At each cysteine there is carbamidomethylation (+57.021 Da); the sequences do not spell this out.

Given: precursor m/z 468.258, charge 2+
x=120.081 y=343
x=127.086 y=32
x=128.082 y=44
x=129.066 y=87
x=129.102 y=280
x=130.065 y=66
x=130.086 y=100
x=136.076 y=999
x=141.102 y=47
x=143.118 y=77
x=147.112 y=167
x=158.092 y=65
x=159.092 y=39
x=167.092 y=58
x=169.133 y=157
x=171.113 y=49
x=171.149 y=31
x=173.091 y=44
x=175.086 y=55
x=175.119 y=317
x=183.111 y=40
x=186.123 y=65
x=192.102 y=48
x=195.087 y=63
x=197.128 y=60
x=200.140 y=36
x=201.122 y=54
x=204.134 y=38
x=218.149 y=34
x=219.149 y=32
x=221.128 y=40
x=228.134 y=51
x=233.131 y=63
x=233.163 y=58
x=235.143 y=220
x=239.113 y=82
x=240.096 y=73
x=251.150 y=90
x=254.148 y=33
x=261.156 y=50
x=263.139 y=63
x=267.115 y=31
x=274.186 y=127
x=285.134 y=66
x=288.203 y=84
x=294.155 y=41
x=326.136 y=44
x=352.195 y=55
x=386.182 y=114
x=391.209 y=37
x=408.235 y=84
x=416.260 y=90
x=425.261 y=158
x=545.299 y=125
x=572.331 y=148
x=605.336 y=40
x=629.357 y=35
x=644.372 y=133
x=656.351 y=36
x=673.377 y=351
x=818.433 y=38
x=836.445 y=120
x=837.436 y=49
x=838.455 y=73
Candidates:
1. VYTFHLR, 0.99
Calculated mass: 934.5025 Da
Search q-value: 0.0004
Source protein: Dipeptide ABC transporter, substrate-binding protein (dppA, B4EZ87)
Residues: 90-96
Precursor neutral mass: 934.501 Da
Order not fixed by the main ion series: none
Ions assigned: y1+ at 175.119, y2+ at 288.203, y3+ at 425.261, y4+ at 572.331, y5+ at 673.377, y6+ at 836.445, b2+ at 263.139, y1-NH3+ at 158.092, y3-NH3+ at 408.235, y5-NH3+ at 656.351, y6-H2O+ at 818.433, a2+ at 235.143, internal-HL at 251.150, internal-FH at 285.134, internal-TFH at 386.182, immonium F at 120.081, immonium Y at 136.076

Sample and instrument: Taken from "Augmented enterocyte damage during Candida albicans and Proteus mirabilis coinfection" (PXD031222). The study covers Candida albicans and Proteus mirabilis HI4320. Sample conditions: strain: HI4320; medium: KBM cell culture medium; treatment: none (unconditioned medium); time: 5 h. The proteins had been digested by trypsin. Spectrometer: Q Exactive HF.